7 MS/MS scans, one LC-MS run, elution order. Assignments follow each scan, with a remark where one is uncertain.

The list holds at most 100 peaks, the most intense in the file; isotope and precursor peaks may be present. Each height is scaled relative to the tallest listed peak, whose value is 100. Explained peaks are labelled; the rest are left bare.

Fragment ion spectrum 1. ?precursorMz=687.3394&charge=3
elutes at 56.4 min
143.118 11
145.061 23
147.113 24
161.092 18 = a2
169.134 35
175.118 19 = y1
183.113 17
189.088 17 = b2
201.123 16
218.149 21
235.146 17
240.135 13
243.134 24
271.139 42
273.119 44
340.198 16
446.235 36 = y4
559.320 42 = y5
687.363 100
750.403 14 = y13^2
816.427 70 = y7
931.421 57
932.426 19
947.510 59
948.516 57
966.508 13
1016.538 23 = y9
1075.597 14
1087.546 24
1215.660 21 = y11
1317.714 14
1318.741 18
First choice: TSEENHFKATVEQLEAAR
Reliability: 0.90
Organism: Streptococcus mutans

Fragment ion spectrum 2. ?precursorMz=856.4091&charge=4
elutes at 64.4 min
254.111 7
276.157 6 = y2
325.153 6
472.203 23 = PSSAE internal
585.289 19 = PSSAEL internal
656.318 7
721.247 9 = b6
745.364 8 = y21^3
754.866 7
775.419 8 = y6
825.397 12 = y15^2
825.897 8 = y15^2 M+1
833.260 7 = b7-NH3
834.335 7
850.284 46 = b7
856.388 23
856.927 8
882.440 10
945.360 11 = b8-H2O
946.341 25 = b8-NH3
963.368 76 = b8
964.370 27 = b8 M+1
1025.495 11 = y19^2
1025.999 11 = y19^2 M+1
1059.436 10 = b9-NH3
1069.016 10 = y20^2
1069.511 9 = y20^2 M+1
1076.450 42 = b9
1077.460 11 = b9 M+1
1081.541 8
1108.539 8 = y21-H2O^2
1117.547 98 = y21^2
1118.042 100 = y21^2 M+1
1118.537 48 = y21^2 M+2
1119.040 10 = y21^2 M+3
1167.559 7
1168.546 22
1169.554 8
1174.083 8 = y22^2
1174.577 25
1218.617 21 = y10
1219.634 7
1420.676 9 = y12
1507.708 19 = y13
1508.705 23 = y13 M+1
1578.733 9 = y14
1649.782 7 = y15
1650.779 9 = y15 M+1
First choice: NQEM[+15.9949]SDELILPSSAELAASSDSNIEKKNEEK
Reliability: 0.90
Organism: Streptococcus mutans

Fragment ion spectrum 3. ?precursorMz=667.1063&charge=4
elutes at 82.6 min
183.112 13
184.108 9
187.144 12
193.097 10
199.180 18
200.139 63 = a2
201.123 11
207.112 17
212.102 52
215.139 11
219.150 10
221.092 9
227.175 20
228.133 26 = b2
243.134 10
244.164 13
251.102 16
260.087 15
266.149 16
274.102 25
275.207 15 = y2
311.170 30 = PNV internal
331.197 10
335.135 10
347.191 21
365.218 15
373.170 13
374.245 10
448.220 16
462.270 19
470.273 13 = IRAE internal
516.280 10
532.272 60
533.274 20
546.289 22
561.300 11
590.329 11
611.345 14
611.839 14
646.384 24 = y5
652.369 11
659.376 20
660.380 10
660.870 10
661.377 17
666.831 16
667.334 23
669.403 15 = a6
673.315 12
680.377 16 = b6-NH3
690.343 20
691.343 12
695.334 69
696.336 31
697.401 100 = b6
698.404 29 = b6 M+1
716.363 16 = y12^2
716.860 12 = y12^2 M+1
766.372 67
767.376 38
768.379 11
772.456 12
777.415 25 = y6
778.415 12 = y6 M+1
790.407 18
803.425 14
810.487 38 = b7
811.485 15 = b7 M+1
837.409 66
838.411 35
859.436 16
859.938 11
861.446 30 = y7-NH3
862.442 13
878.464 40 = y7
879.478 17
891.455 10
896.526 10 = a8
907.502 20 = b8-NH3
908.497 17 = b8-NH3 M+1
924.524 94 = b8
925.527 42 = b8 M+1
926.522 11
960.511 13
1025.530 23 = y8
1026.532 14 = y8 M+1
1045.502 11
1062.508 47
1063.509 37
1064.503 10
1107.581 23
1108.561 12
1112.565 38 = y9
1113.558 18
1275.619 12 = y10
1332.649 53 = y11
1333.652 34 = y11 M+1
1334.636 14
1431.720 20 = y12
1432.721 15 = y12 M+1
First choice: NIIRAEINPNVVGYSFTMEEIKK
Reliability: 0.99
Organism: Streptococcus mutans
Apparently also in the isolation window: IGYNLELSGDVAAYGQAEK (3+, m/z 666.66): y3 = 347.191 | b4 = 448.220 | y5 = 532.272 | b5 = 561.300 | b6 = 690.343 | y6 = 695.334 | y7 = 766.372 | b7 = 803.425 | y8 = 837.409 | b10 = 1062.508

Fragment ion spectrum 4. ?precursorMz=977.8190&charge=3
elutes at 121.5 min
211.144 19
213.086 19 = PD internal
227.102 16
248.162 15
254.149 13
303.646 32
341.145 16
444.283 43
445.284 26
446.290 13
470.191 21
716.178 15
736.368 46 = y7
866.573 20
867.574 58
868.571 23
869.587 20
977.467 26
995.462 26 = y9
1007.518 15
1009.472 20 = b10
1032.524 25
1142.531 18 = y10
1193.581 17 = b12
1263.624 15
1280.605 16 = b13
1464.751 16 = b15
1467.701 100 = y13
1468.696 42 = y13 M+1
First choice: LVMDGGEHVAIASLAPDLFC[+57.0215]VSMNGLSK
Reliability: 0.90
Organism: Streptococcus mutans

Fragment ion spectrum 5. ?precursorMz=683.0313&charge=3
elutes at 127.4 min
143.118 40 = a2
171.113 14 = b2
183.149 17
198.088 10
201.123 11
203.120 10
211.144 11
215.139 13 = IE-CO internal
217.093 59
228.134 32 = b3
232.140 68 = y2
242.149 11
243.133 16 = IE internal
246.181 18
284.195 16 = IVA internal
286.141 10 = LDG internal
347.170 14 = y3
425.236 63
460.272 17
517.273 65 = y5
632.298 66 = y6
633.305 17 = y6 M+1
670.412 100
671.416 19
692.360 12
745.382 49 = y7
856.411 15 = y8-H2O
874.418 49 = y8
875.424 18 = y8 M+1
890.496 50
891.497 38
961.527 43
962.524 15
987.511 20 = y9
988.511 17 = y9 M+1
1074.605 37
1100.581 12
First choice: LGGIVAGC[+57.0215]AFLIELDGLDGR via the M+1 peak
Reliability: 0.90

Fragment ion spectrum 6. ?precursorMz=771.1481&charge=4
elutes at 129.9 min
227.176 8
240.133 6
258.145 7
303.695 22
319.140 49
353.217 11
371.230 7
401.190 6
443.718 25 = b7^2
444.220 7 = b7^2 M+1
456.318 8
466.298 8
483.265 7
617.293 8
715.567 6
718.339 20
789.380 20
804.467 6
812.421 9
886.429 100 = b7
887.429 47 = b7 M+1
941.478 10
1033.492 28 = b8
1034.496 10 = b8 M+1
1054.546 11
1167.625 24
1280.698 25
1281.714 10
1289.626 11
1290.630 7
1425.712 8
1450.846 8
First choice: NEQVWKTFTVILEQFHTIFGQEKMK
Reliability: 0.30
Apparently also in the isolation window: NGFVMGEGAAVLILESLEHAQK (3+, m/z 771.74): b3 = 319.140 | y4 = 483.265 | y7 = 812.421 | y9 = 1054.546

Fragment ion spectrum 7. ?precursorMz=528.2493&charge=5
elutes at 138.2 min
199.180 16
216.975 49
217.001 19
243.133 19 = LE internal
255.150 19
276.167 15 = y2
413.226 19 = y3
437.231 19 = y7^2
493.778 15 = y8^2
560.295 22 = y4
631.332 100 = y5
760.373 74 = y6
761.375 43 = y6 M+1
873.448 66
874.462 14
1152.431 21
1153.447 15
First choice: YGEDDDRVDSIAEWLLEAFHTR
Reliability: 0.90
Organism: Streptococcus mutans

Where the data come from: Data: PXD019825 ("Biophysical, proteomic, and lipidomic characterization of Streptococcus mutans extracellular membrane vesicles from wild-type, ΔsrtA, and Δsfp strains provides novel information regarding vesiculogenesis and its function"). Taxonomy: Streptococcus mutans serotype C. Sample details: material: cytoplasmic membrane; medium: Terleckyj defined medium; genotype: srtA deletion. Digested with trypsin. These spectra were measured on Q Exactive HF.